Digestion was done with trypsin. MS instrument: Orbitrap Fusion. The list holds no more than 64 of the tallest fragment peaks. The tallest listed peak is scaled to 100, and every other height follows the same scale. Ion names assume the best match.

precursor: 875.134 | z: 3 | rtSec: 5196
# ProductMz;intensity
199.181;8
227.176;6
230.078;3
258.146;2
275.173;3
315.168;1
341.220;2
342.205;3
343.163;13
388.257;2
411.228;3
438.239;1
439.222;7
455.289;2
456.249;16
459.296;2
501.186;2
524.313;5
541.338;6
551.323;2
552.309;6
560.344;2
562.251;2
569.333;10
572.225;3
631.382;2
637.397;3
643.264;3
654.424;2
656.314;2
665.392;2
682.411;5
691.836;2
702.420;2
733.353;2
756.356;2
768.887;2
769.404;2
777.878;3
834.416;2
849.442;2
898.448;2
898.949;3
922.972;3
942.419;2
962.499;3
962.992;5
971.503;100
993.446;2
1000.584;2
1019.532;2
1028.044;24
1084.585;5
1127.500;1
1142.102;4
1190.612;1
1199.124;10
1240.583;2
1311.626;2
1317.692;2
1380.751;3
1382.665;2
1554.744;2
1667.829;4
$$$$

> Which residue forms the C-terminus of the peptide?
Lysine (K).

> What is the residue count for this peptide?
A total of 24 residues.

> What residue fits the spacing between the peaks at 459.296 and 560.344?
The difference is 101.048, which corresponds to threonine (T), residue mass 101.048.

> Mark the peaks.
275.173 = y2 +QK, 388.257 = y3 +L, 459.296 = y4 +A, 560.344 = y5 +T, 631.382 = y6 +A, 702.420 = y7 +A, 1000.584 = y10 +GQL, 1380.751 = y14, 849.442 = y16 2+ +C[+58.0055]R, 922.972 = y17 2+ +F, 971.503 = y18 2+ +P, 1028.044 = y19 2+ +L, 1084.585 = y20 2+ +L, 1142.102 = y21 2+ +D, 1199.124 = y22 2+ +N, 227.176 = b2 +LL, 341.220 = b3 +N, 456.249 = b4 +D, 569.333 = b5 +L, 682.411 = b6 +L, 258.146 = y2-NH3, 962.499 = y18-H2O 2+, 962.992 = y18-NH3 2+, 1019.532 = y19-NH3 2+, 1190.612 = y22-NH3 2+, 438.239 = b4-H2O, 439.222 = b4-NH3, 551.323 = b5-H2O, 552.309 = b5-NH3, 665.392 = b6-NH3, 199.181 = a2, 541.338 = a5, 654.424 = a6, 230.078 = internal ND, 315.168 = internal AATA, 342.205 = internal DLL, 343.163 = internal LND, 562.251 = internal PFC[+58.0055]R

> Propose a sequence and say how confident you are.
#1 LLNDLLPFC[+58.0055]RPGPEGQLAATALQK (0.99)

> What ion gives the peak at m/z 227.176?
The ion b2 gives the peak at m/z 227.176; it corresponds to the first 2 residues (LL), charge 1+.